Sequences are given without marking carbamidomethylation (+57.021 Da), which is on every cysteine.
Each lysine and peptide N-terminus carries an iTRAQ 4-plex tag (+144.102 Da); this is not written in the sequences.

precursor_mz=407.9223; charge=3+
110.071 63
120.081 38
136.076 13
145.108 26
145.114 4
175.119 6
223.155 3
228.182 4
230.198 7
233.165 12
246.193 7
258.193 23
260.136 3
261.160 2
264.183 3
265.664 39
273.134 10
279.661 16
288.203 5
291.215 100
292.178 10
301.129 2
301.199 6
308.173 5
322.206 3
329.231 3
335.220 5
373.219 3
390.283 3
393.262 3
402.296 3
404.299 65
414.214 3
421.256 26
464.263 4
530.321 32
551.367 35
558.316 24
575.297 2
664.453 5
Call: LYHLFLK
Estimated probability: 98%
Competing matches: none close
Modified residues: only the fixed ones
Formula: C56[13C]6H96N12[15N]2O11
Intensity explained: 81%
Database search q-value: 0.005
Protein: Succinate--CoA ligase [GDP-forming] subunit beta, mitochondrial (Suclg2, Q9Z2I8)
Location: 229-235
Precursor neutral mass: 1220.745 Da
Residues the ladder does not order: none
Explained peaks: 110.071: imm. H, 120.081: imm. F, 136.076: imm. Y, 145.108: intact tag, 230.198: a1, 233.165: internal LF-CO, 258.193: b1, 261.160: internal LF, 273.134: internal YH-CO, 279.661: b3^2+, 291.215: y1, 301.129: internal YH, 393.262: a2, 404.299: y2, 414.214: internal YHL, 421.256: b2, 530.321: a3, 551.367: y3, 558.316: b3, 664.453: y4

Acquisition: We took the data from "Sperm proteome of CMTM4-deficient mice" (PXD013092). Species sampled: Mus musculus. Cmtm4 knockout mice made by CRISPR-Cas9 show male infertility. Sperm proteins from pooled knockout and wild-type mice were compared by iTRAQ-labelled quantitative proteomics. Recorded for this sample: material: sperm; itraq mix: Cmtm4 knockout and wild type. Enzyme: trypsin. Instrument = Q Exactive.